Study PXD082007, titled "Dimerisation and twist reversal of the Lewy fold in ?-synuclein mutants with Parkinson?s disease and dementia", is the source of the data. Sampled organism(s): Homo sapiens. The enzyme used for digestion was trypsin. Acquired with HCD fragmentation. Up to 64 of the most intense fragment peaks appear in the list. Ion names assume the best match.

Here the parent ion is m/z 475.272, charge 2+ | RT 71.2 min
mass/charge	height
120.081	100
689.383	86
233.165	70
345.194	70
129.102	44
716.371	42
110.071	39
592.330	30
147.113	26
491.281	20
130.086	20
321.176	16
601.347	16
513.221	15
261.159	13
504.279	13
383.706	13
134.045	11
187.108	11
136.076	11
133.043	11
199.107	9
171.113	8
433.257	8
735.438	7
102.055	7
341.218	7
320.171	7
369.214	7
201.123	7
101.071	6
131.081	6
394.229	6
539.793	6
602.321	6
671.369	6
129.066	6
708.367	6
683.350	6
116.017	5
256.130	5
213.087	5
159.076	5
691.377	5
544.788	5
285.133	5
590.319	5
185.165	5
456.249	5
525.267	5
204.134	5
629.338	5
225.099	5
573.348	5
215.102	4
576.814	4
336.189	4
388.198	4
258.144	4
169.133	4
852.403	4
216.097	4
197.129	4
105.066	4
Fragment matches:
  147.113 y1+ +K
  321.176 y3+ +SS
  491.281 y5+ +GI
  592.330 y6+ +T
  689.383 y7+ +P
  345.194 y7++
  261.159 b2+ +FL
  129.102 y1-H2O+
  130.086 y1-NH3+
  671.369 y7-H2O+
  336.189 y7-H2O++
  233.165 a2+
  131.081 int(TG-CO)
  159.076 int(TG)
  171.113 int(GI)
  199.107 int(PT)
  201.123 int(IS)
  256.130 int(PTG)
  258.144 int(GIS)
  369.214 int(LPTG)
  120.081 Imm-F
Match: FLPTGISSK - 0.99
Modified residues: none
Calculated monoisotopic mass: 948.5280 Da
Intensity explained: 61%
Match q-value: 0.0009
Protein's organism: Homo sapiens
Measured neutral mass: 948.529 Da